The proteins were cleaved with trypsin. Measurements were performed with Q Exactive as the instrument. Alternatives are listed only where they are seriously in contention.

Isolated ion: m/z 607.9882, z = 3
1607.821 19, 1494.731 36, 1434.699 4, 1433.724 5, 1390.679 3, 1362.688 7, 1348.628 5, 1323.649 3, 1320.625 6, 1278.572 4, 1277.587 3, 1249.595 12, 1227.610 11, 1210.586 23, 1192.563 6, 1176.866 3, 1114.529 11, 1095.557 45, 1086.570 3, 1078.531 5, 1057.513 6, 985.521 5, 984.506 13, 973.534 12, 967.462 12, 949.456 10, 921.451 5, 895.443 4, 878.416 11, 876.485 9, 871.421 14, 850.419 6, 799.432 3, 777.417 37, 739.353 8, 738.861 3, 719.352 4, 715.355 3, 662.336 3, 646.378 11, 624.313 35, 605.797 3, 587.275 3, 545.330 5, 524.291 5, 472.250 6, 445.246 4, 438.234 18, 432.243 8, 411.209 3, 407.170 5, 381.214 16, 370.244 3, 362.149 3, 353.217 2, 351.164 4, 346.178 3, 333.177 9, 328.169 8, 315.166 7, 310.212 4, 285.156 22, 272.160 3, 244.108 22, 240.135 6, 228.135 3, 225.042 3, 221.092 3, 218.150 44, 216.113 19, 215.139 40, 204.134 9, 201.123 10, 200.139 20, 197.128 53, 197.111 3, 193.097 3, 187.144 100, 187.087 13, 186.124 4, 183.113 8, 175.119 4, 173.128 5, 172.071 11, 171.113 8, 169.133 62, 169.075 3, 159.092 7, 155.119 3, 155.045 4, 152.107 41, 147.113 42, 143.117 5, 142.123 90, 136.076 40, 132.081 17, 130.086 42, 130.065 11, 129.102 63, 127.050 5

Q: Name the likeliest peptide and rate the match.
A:
  LTLGNLDSLRDWGYAK, probability 99%

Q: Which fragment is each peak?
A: a2 (187.14); y1-H2O (129.10); b2-H2O (197.13); y9 (1095.56); y2 (218.15); y1 (147.11); y1-NH3 (130.09); b2 (215.14); imm. Y (136.08); y13 (1494.73); y5 (624.31); y10 (1210.59); internal-LGN (285.16); y2-H2O (200.14); y14 (1607.82); y4 (438.23); y3 (381.21); internal-GN (172.07); y7-NH3 (878.42); y2-NH3 (201.12); internal-LG (171.11); imm. W (159.09); y10-H2O (1192.56); internal-DSLR (472.25); y9-NH3 (1078.53); internal-WGY (407.17); internal-LG-CO (143.12); b3-H2O (310.21); y7 (895.44); internal-GY (221.09); internal-NL (228.14); y11++ (662.34); y10++ (605.80); y13-H2O++ (738.86); internal-TLG (272.16); internal-GY-CO (193.10)
Probably co-isolated: GWPVMTLVEGK (2+), giving y2 (204.13); b2 (244.11); y3 (333.18); y4 (432.24); y5 (545.33); y6 (646.38); y7 (777.42); y8 (876.49); y9 (973.53)